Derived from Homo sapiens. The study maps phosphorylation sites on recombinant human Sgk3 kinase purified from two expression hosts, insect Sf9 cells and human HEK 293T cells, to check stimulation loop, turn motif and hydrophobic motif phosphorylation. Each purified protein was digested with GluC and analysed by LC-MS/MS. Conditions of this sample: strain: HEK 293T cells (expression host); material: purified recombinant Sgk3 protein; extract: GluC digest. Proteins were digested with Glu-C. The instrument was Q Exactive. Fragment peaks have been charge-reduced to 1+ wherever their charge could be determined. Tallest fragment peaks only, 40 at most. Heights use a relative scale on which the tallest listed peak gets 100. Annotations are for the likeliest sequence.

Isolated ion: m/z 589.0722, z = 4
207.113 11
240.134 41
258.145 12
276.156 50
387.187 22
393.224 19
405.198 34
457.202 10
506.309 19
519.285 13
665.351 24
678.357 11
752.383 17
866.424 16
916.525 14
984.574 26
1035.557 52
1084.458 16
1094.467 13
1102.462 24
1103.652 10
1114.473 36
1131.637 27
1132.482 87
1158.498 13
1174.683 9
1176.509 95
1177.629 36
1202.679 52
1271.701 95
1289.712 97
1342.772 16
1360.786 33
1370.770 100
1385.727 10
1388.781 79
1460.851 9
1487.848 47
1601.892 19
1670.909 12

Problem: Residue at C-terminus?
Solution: Glutamate, i.e. E.

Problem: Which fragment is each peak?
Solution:
  258.145 y2-H2O
  276.156 y2
  387.187 y3-H2O
  393.224 b4
  405.198 y3
  506.309 b5
  665.351 y5
  752.383 y6
  866.424 y7
  984.574 b9
  1103.652 a10
  1131.637 b10
  1174.683 a11
  1202.679 b11
  1271.701 b12-H2O
  1289.712 b12
  1360.786 a13
  1370.770 b13-H2O
  1388.781 b13
  1487.848 b14
  1601.892 b15
  1670.909 b16-H2O

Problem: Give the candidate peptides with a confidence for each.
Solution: AALHLKNVHFASVVNSFIEKE
Estimated confidence: 99%

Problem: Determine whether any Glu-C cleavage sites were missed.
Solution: 1 missed: after E19.

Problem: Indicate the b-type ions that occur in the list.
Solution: b4, b5, b9, b10, b11, b12, b13, b14 and b15.

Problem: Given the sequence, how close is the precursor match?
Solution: Calculated m/z: 589.0720; error: +0.3 ppm.